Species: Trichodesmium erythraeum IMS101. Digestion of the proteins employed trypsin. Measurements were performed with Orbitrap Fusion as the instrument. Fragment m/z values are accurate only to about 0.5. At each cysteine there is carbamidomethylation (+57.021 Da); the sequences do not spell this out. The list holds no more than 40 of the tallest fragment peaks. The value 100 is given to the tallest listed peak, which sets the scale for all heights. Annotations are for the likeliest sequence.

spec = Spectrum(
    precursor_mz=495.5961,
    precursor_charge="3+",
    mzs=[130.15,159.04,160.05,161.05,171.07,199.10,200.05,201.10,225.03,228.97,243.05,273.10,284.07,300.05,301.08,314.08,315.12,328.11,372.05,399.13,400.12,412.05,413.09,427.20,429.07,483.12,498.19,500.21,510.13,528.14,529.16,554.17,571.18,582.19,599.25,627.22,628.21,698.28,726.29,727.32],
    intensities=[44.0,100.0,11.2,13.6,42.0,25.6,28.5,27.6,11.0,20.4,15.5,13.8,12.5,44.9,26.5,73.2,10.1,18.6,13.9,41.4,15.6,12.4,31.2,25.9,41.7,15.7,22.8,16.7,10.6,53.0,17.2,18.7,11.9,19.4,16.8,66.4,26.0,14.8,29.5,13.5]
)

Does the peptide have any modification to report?
No, there is none to report.

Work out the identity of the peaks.
| m/z | ion |
|---|---|
| 161.05 | y2 |
| 199.10 | b2 |
| 314.08 | b3 |
| 427.20 | b4 |
| 498.19 | b5 |
| 627.22 | b6 |
| 726.29 | b7 |
| 413.09 | b8^2 |
| 698.28 | b13^2 |
| 571.18 | y5-H2O |
| 171.07 | a2 |
| 399.13 | a4 |
| 599.25 | a6 |
| 159.04 | imm W |
| 628.21 | b6+i |
| 727.32 | b7+i |

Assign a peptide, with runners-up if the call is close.
VVDLAEVVAQNWAA (secure)

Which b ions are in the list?
b2, b3, b4, b5, b6, b7, b8 and b13.

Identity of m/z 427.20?
You are looking at b4 at m/z 427.20, which corresponds to the first 4 residues (VVDL), charge 1+.

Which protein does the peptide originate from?
Glyceraldehyde-3-phosphate dehydrogenase (Tery_4030, Q10XH6), residues 326 to 339.

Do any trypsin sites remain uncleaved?
None present.